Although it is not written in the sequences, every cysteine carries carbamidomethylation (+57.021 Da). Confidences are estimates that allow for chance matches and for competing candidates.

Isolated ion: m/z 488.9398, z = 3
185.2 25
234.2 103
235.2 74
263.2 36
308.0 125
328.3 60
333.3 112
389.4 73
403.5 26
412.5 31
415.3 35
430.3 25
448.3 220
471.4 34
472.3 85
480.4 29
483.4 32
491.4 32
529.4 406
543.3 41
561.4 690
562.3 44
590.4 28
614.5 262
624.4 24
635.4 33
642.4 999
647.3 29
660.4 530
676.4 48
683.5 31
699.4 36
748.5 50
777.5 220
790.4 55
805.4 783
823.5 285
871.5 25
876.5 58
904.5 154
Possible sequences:
1) VRTDGLYVLDVSK | confident
Modified residues: none | Calculated monoisotopic mass: 1463.7984 Da | Precursor mass error: -0.6 ppm | Explained intensity: 84% | Backbone bonds with an ion: 9 of 12 | Measured neutral mass: 1463.798 Da | Residues whose order the peaks leave open: R2-D4, S12-K13
Identified fragments: {"b6+": 642.4, "b7+": 805.4, "y5+": 561.4, "y6+": 660.4, "b5+": 529.4, "y7+": 823.5, "a6+": 614.5, "y4+": 448.3, "a7+": 777.5, "b8+": 904.5, "y3+": 333.3, "y2+": 234.2, "b4+": 472.3, "y5+ 13C": 562.3, "y5-H2O+": 543.3, "y12++": 683.5, "y7++": 412.5, "y4-H2O+": 430.3, "b6-H2O+": 624.4}

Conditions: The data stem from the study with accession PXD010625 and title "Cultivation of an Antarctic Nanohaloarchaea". Conditions of this sample: run type: fraction series; organism: Candidatus Nanohaloarchaeum antarcticus with Halorubrum lacusprofundi (enrichment co-culture); material: cells (whole cell protein extract); extract: SDS-PAGE gel slice, in-gel trypsin digest; fraction: gel slice below 52 kDa. Proteolysis: trypsin. Recorded on Orbitrap Fusion Lumos. Fragment tolerance: 0.5 m/z.